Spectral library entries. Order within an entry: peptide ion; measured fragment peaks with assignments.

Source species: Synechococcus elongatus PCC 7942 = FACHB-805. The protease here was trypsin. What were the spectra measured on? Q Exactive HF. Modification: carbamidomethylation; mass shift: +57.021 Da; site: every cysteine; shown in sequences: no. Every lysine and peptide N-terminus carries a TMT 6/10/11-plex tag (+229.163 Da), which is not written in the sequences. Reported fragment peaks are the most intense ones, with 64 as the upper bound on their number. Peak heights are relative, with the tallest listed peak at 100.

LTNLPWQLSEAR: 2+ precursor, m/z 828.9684
110.072 5
112.087 7 Imm-R-NH3
115.087 5
116.071 6
120.081 15
132.081 7
136.076 10
143.118 5
155.081 4
158.093 12 y1-NH3+
159.092 34 Imm-W
173.150 5
175.119 44 y1+
176.160 7
181.097 5
183.149 5
185.092 4
186.153 7
187.087 5
187.144 8
188.160 9
211.144 5
211.278 5
211.284 5
213.087 6
229.130 6 y2-NH3+
230.170 100 cleaved tag
238.155 6
246.156 27 y2+
248.181 13
255.145 6
256.144 6
272.171 22
284.140 12
301.207 6
315.259 19 a1+
322.187 17
343.254 21 b1+
376.276 9
412.198 19 internal PWQ
444.302 12 b2+
462.230 5 y4+
470.281 6
530.351 7 a3+
558.345 35 b3+
575.315 4 y5+
595.292 9
599.319 4
643.434 13 a4+
671.429 31 b4+
758.403 12
859.435 5
860.437 5
954.562 6 b6+
986.505 21 y8+
1099.587 5 y9+
1213.634 4 y10+
1214.638 6 y10+ isotope
1314.680 10 y11+
1315.683 12 y11+ isotope
1498.807 6
1499.806 14
1500.807 15
1502.812 16
Confidence in the match: 99%

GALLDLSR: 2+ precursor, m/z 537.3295
110.072 45
112.087 17 Imm-R-NH3
112.113 7
115.087 13
116.071 14
120.081 81
136.076 33
141.102 8
143.118 8
155.082 9
157.134 7
158.093 29 y1-NH3+
167.093 9
169.097 7
170.121 6
171.113 6
173.150 6
175.119 100 y1+
176.160 8
181.097 6
183.149 16
186.153 6
188.160 10
197.129 8
198.089 11
201.124 9
211.144 9
217.134 9
226.119 10
229.167 6
230.170 94 cleaved tag
245.124 15 y2-NH3+
248.181 58
280.166 8
287.192 9 b1+
298.176 7
330.234 8 a2+
339.234 6
345.198 7
357.225 8 y3-H2O+
358.229 19 b2+
367.230 16
375.235 63 y3+
376.276 30
386.260 32
400.231 6
424.251 16
443.318 6 a3+
447.314 7
458.281 8
468.278 8
471.314 34 b3+
489.360 9
514.356 11
528.324 6 parent-H2O++
529.319 8
575.371 9
584.397 15 b4+
613.861 10
699.424 84 b5+
810.434 7
844.488 7
915.524 14
916.523 28
Confidence in the match: 99%

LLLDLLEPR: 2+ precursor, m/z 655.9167
112.087 6 Imm-R-NH3
116.071 6
120.081 79
136.076 7
158.093 9 y1-NH3+
175.119 48 y1+
187.108 10
199.181 5
200.103 9
203.066 13
213.160 5
227.176 7
230.170 37 cleaved tag
233.165 6
235.108 5
255.145 13 y2-NH3+
261.160 5
263.103 6
269.124 6
272.172 51 y2+
284.124 8
286.151 13
302.135 5
303.178 8
309.694 8
315.259 7 a1+
340.162 8
343.254 14 b1+
349.244 4
350.135 10
357.188 10
374.215 29
376.187 5
376.276 6
377.239 14
448.276 27
456.338 8 b2+
463.219 5
473.283 38
491.319 4
518.310 5
519.313 79
569.423 5 b3+
586.368 47
618.381 40
627.382 13 y5+
684.450 25 b4+
687.403 6
699.451 24
705.414 14
797.534 13 b5+
802.430 5
819.438 7
820.441 100
846.520 21
910.618 5 b6+
919.510 7
961.547 11
968.578 4 y8+
1039.660 5 b7+
1048.579 19
1121.568 27
1153.700 6
1156.709 6
Confidence in the match: 99%

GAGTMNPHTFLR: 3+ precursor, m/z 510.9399
110.072 85 Imm-H
112.087 12 Imm-R-NH3
113.071 7
115.087 11
116.071 11
118.032 22
120.081 35 Imm-F
136.076 17
143.118 11
158.092 23 y1-NH3+
166.061 12
167.093 16
175.119 100 y1+
207.124 16 internal PH-CO
211.840 7
211.947 12
211.954 10
221.128 7 internal TF-CO
230.170 76 cleaved tag
235.119 43 internal PH
235.650 11
237.098 14
239.114 11 internal HT
248.181 66
249.124 8 internal TF
271.176 15 y2-NH3+
287.192 10 b1+
288.203 10 y2+
328.187 23 y5-H2O++
330.233 7 a2+
337.192 16 y5++
358.228 22 b2+
364.125 10
376.276 12
385.719 7 y6++
415.250 42 b3+
416.233 11
430.231 25
435.272 17 y3+
446.272 12
472.272 16
473.189 12
486.773 7
488.303 36 a4+
489.737 11 b8-NH3++
498.287 16 b4-H2O+
501.184 14
516.298 91 b4+
536.319 64 y4+
546.304 7
559.357 15
585.357 7
619.344 14 a5+
647.338 36 b5+
653.310 7
655.367 8 y5-H2O+
673.378 30 y5+
707.436 8
716.358 7
733.389 9 a6+
761.381 40 b6+
770.431 38 y6+
859.457 8
1056.606 7
Confidence in the match: 99%

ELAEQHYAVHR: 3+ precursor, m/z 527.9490
110.072 100 Imm-H
112.087 4 Imm-R-NH3
115.087 3
116.071 4
136.076 11 Imm-Y
155.082 3
156.077 2
158.093 8 y1-NH3+
169.097 2
175.119 51 y1+
181.097 2
213.128 3
213.137 3
221.103 7
221.155 5
230.170 14 cleaved tag
237.134 3 internal VH
248.181 36
249.098 5
252.146 6
257.136 2
271.177 2
273.135 3 internal HY-CO
277.697 3
288.203 4
295.151 8 y2-NH3+
301.129 2 internal HY
305.199 2
312.178 5 y2+
316.159 3
326.153 10
331.218 3 a1+
344.217 9
357.225 2
359.213 12 b1+
391.706 4 y6++
405.221 4
411.246 6 y3+
444.302 3 a2+
446.736 3
455.251 3
458.293 2
459.277 3
469.251 5 b6++
471.235 3 internal HYAV
472.297 16 b2+
482.284 25 y4+
511.232 2
515.340 2 a3+
543.334 24 b3+
554.386 2
584.316 2
628.318 2 y5-NH3+
644.382 5 a4+
645.347 28 y5+
672.377 25 b4+
689.403 7
772.439 6 a5+
782.405 8 y6+
800.435 22 b5+
842.398 2
877.387 3
915.455 2
925.437 3
Confidence in the match: 99%